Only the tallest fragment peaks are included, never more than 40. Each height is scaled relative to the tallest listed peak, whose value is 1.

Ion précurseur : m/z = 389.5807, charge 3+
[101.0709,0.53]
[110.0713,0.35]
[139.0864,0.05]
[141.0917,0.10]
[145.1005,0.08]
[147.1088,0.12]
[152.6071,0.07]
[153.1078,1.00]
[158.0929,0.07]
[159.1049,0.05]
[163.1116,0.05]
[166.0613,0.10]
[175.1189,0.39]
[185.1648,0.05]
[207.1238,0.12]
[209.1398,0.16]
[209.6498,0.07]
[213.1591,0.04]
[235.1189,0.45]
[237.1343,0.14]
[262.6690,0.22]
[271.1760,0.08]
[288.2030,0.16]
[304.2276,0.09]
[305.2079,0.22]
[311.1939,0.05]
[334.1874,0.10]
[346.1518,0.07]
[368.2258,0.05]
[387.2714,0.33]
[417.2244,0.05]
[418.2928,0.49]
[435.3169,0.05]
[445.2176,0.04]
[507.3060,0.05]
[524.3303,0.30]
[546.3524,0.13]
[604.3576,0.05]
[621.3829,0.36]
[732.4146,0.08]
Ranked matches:
1. (itraq8)-LQPHVLR [confident, 99%]
Modifications: an iTRAQ 8-plex tag on the N-terminus | Intensity explained: 68% | Bond coverage: 6 of 6 | Organism: Capra hircus | Precursor neutral mass: 1165.720 Da | Stretches of unproven order: none
Assignments: [(101.07, "Q immonium"), (110.07, "H immonium"), (158.09, "y1-NH3"), (175.12, "y1"), (185.16, "VL-CO internal"), (207.12, "PH-CO internal"), (209.14, "HV-CO internal"), (213.16, "VL internal"), (235.12, "PH internal"), (237.13, "HV internal"), (262.67, "y4^2"), (271.18, "y2-NH3"), (288.20, "y2"), (311.19, "y5^2"), (334.19, "PHV internal"), (387.27, "y3"), (418.29, "b1"), (507.31, "y4-NH3"), (524.33, "y4"), (546.35, "b2"), (604.36, "y5-NH3"), (621.38, "y5"), (732.41, "y6-NH3")]

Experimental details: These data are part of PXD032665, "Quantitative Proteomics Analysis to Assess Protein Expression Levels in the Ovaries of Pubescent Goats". Source species: Capra hircus. Sample details: strain: Anhui white goat; material: ovary; itraq mix: prepubertal and pubertal ovaries. The proteins were cleaved with trypsin. Analysis was carried out on Q Exactive HF.